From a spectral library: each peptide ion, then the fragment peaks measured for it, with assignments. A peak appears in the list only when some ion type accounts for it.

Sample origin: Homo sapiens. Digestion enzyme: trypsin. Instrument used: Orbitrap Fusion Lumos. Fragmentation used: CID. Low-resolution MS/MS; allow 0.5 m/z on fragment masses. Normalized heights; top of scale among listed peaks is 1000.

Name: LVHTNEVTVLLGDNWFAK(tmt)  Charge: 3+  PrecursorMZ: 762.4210
[376.22, 324] y1
[447.24, 636] y2
[448.04, 134] y2 13C
[553.71, 134] b10^2
[576.29, 108] y3-18
[594.32, 1000] y3
[595.31, 119] y3 13C
[610.47, 144] b11^2
[646.78, 164] y9^2
[696.51, 120] y10^2 or b13^2
[753.37, 82] b14^2
[780.50, 218] y4
[796.55, 116] y12^2
[846.60, 908] b15^2
[894.35, 88] b8 or y5
[911.21, 325] b16-18^2
[920.07, 419] b16^2
[946.61, 296] b17-18^2
[955.54, 394] b17^2
[993.51, 91] b9
[1009.54, 104] y6
[1049.49, 83] y7-17
[1066.52, 205] y7
[1106.57, 87] b10
[1219.69, 87] b11
Estimated probability: 99%

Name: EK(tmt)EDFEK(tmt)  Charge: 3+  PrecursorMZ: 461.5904
[366.24, 158] b4^2
[376.25, 915] y1
[377.24, 179] y1 13C
[439.78, 775] b5^2
[448.92, 179] y5^2
[455.56, 419] precursor-18^3
[469.29, 123] b2-18
[504.21, 326] b6^2
[505.27, 1000] y2
[506.21, 233] y2 13C
[598.30, 105] b3-18
[616.27, 92] b3
[652.33, 149] y3
[731.30, 129] b4
Estimated probability: 95%

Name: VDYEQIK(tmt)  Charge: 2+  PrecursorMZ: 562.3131
[376.27, 1000] y1
[377.25, 90] y1 13C
[455.28, 201] y5^2
[489.36, 419] y2
[490.29, 51] y2 13C
[507.20, 135] b4
[508.28, 27] b4 13C
[553.53, 215] precursor-18^2
[617.37, 267] y3
[635.22, 171] b5
[636.14, 49] b5 13C
[729.43, 19] y4-17
[730.34, 30] b6-18
[731.30, 70] b6-17
[746.43, 104] y4
[747.53, 36] y4 13C
[748.31, 436] b6
[749.28, 93] b6 13C
Estimated probability: 99%

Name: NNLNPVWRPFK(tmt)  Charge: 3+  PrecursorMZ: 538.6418
[212.04, 35] b2-17
[229.05, 95] b2
[342.14, 196] b3
[376.24, 60] y1
[388.67, 102] y4^2
[439.16, 105] b4-17
[456.18, 134] b4
[457.04, 30] b4 13C
[481.85, 105] y5^2
[497.83, 40] b8^2
[531.40, 44] y6^2
[532.80, 80] precursor-18^3
[579.98, 1000] y7^2
[636.93, 862] y8^2
[693.50, 546] y9^2
Estimated probability: 99%

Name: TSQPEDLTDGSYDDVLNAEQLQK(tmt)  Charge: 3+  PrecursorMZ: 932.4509
[289.19, 37] a3
[376.33, 68] y1
[504.32, 135] y2
[617.41, 78] y3
[745.41, 41] y4
[753.34, 26] b7-18
[771.35, 30] b7
[833.02, 53] y12^2
[874.83, 1000] y5
[961.64, 54] b18^2
[987.43, 30] b9
[1013.13, 31] y16^2
[1069.51, 40] y17^2
[1131.44, 43] b11
[1146.71, 359] b21^2
[1172.57, 34] y8
[1240.02, 42] y20^2
[1623.78, 31] b15
Estimated probability: 99%